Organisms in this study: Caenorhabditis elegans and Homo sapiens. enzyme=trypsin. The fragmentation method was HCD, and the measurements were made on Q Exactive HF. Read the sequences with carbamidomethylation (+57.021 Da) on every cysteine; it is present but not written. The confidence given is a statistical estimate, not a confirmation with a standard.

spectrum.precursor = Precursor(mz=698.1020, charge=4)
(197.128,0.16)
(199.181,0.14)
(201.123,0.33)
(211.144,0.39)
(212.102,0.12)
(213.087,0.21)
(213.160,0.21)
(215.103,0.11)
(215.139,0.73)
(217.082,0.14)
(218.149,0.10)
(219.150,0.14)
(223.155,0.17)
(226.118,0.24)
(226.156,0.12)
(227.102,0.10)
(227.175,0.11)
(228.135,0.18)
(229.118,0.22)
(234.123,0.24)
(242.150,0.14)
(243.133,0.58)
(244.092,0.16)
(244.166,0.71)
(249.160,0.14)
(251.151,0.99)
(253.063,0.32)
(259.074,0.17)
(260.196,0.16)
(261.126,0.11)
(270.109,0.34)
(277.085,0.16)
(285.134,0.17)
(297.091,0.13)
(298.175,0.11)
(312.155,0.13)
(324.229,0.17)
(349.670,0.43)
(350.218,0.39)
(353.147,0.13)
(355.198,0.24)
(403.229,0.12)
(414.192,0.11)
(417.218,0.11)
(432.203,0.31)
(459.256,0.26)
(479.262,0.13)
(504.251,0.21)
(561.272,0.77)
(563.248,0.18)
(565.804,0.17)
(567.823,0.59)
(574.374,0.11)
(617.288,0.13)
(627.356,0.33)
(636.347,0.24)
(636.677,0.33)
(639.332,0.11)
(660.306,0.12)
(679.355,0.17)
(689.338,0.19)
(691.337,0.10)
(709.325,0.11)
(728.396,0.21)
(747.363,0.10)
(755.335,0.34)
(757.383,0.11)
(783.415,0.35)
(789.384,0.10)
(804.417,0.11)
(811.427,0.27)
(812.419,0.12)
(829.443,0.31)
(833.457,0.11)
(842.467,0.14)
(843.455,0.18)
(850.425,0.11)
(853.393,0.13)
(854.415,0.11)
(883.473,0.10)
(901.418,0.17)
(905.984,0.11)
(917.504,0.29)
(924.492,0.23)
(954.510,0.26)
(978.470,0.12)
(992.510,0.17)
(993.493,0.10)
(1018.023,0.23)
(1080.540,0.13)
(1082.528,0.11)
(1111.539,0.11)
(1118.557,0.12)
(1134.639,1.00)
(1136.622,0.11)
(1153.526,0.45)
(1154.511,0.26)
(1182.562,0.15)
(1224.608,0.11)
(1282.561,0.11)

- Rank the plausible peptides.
  IHVEM[Oxidation]EPGDTVFFHPILIHGSGANR - 0.99

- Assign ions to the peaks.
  {"y4": 417.218, "y5": 504.251, "y6": 561.272, "y7²⁺": 349.670, "y8": 811.427, "y9": 924.492, "y11": 1134.639, "y11²⁺": 567.823, "y12²⁺": 636.347, "y14²⁺": 783.415, "y16²⁺": 883.473, "y19²⁺": 1018.023, "b2": 251.151, "b3": 350.218, "b4": 479.262, "b6": 755.335, "b10²⁺": 563.248, "y12-H2O²⁺": 627.356, "b6-CH4SO": 691.337, "a2": 223.155, "internal PGD": 270.109, "internal PIL": 324.229, "internal FFH": 432.203, "internal PILIH": 574.374, "internal PGDTVF": 617.288}

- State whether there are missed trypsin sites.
  None present.

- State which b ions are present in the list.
  b2, b3, b4, b6 and b10.

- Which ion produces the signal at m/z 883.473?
  mz=883.473; ion=y16²⁺; description=the last 16 residues (TVFFHPILIHGSGANR), charge 2+

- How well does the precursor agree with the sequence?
  The theoretical value, m/z 698.1012, yields a relative error of +1.2 ppm.